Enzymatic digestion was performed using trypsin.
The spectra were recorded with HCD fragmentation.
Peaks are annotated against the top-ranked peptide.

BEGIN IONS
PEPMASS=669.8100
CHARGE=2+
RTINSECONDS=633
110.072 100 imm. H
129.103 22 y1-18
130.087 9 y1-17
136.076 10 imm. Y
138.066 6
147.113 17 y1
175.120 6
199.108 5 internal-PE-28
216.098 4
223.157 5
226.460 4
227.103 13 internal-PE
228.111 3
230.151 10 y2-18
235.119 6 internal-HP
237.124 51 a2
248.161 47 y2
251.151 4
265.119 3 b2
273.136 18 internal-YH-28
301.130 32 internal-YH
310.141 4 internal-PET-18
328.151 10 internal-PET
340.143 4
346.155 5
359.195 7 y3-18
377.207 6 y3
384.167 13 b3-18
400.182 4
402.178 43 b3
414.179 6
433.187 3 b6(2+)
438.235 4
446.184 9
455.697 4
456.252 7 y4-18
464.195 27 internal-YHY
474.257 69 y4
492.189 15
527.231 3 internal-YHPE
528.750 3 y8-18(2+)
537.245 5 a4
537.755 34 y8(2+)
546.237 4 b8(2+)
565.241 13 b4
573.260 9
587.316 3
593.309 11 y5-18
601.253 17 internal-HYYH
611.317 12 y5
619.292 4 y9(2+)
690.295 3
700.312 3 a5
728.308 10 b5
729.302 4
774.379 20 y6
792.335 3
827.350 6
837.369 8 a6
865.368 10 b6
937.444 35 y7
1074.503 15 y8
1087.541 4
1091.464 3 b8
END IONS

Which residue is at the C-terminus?
It is lysine (K).

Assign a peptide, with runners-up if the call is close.
TYHYYHPETK (0.99)